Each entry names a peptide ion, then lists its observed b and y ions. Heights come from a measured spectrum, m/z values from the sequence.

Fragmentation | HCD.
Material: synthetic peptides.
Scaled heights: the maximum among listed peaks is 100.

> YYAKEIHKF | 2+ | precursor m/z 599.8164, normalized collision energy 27
166.086	1	y1
294.181	30	y2
327.134	26	b2
398.171	7	b3
401.235	3	y6^2+
431.240	12	y3
436.753	17	y7^2+
453.229	2	b7^2+
517.277	100	b8^2+
518.285	25	y8^2+
544.324	6	y4
655.309	6	b5
673.367	12	y5
768.393	8	b6
801.462	17	y6
872.499	55	y7
905.452	31	b7
1033.547	1	b8
1035.562	8	y8

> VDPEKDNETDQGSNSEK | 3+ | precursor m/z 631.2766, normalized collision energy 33
147.113	12	y1
215.103	64	b2
276.155	7	y2
363.187	6	y3
375.175	5	y7^2+
477.230	8	y4
483.212	5	y9^2+
564.262	6	y5
621.284	71	y6
726.316	16	y13^2+
749.342	37	y7
790.837	14	y14^2+
839.364	100	y15^2+
864.369	40	y8
896.877	5	y16^2+
965.417	22	y9
1208.503	5	y11
1323.530	11	y12

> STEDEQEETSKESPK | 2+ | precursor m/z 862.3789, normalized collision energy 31
147.113	13	y1
189.087	39	b2
244.166	95	y2
318.130	9	b3
331.198	66	y3
433.157	37	b4
460.240	24	y4
562.199	20	b5
581.783	12	y10^2+
588.335	21	y5
646.304	15	y11^2+
675.367	39	y6
690.258	11	b6
703.818	41	y12^2+
768.339	44	y13^2+
776.415	60	y7
818.863	24	y14^2+
905.457	73	y8
948.343	5	b8
1034.500	100	y9
1162.559	52	y10
1291.601	28	y11
1393.560	14	b12
1406.628	29	y12
1480.592	20	b13
1535.671	16	y13

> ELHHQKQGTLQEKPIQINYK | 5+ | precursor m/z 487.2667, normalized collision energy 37
147.113	68	y1
269.155	3	y4^2+
310.176	86	y2
380.193	41	b3
387.206	12	b6^2+
424.219	100	y3
434.230	10	b11^3+
438.253	14	y7^2+
479.746	5	b8^2+
517.252	20	b4
530.270	9	b9^2+
537.303	70	y4
586.812	14	b10^2+
589.988	9	b15^3+
645.310	25	b5
650.841	8	b11^2+
665.362	24	y5
715.363	9	b12^2+
773.405	9	b6
778.446	12	y6
875.499	57	y7

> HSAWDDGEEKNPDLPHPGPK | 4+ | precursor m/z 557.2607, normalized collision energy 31
147.113	24	y1
225.098	22	b2
244.166	30	y2
268.153	6	y5^2+
296.135	6	b3
316.679	66	y6^2+
356.638	5	b6^2+
373.221	36	y7^2+
398.240	79	y4
479.261	22	y9^2+
482.215	12	b4
505.591	4	y14^3+
536.283	15	y10^2+
543.934	7	y15^3+
578.239	6	b10^2+
597.242	23	b5
600.330	7	y11^2+
610.268	10	b16^3+
632.352	100	y6
635.260	23	b11^2+
661.626	8	b18^3+
664.852	8	y12^2+
712.269	19	b6
729.373	15	y13^2+
741.300	69	b13^2+
745.436	12	y7
757.884	14	y14^2+
797.842	10	b14^2+
815.397	10	y15^2+
872.910	8	y16^2+
898.333	12	b8
1027.375	14	b9

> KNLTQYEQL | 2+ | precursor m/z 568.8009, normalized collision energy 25
132.102	32	y1
260.160	53	y2
293.171	1	b5^2+
356.229	29	b3
374.703	9	b6^2+
389.203	10	y3
439.224	35	b7^2+
457.277	20	b4
503.254	26	b8^2+
552.266	14	y4
585.336	64	b5
680.325	7	y5
748.399	69	b6
781.373	6	y6
877.441	100	b7
894.457	5	y7
1005.500	44	b8

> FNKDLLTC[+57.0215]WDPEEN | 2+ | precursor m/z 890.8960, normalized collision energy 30
133.061	11	y1
262.119	3	b2
390.214	7	b3
391.146	4	y3
488.199	100	y4
505.241	19	b4
603.226	17	y5
618.325	22	b5
731.409	32	b6
789.305	4	y6
832.456	20	b7
949.336	5	y7
992.487	6	b8
1178.566	7	b9
1293.593	35	b10

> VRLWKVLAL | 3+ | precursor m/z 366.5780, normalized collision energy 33
132.102	100	y1
203.139	16	y2
256.177	28	b2
342.221	8	b5^2+
369.261	16	b3
391.755	25	b6^2+
448.297	12	b7^2+
543.386	4	y5
555.340	51	b4
683.435	68	b5
782.504	11	b6

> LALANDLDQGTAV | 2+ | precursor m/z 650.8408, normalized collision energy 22
118.086	23	y1
185.128	25	b2
189.123	100	y2
290.171	5	y3
298.213	28	b3
347.193	6	y4
369.250	15	b4
475.251	19	y5
483.293	14	b5
590.278	18	y6
598.320	13	b6
711.404	14	b7
818.389	4	y8
826.430	25	b8
954.489	18	b9
1011.511	19	b10
1112.558	46	b11
1183.595	14	b12

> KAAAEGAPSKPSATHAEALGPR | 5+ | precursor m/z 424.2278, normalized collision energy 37
136.589	3	y2^2+
175.119	33	y1
200.139	11	b2
236.132	6	b5^2+
257.161	4	y5^2+
271.176	21	b3
272.172	21	y2
329.193	58	y3
342.214	71	b4
402.879	5	y12^3+
425.730	47	y8^2+
442.277	23	y4
471.256	24	b5
476.254	14	y9^2+
511.773	8	y10^2+
513.314	49	y5
528.278	82	b6
555.289	25	y11^2+
603.815	80	y12^2+
642.357	66	y6
711.378	8	y14^2+
713.394	100	y7
850.453	49	y8
951.501	17	y9
1022.538	12	y10
1109.570	17	y11
1206.623	20	y12

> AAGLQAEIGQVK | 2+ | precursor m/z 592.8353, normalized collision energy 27
143.081	17	b2
147.113	8	y1
200.103	44	b3
246.181	10	y2
313.187	31	b4
337.198	1	y6^2+
374.240	5	y3
431.261	38	y4
436.745	15	y8^2+
441.246	16	b5
493.287	8	y9^2+
512.283	6	b6
521.798	5	y10^2+
544.345	28	y5
557.317	6	y11^2+
641.325	6	b7
673.388	38	y6
744.425	100	y7
754.409	4	b8
811.431	1	b9
872.484	85	y8
939.489	2	b10
985.568	4	y9
1038.558	2	b11
1042.589	21	y10
1113.626	1	y11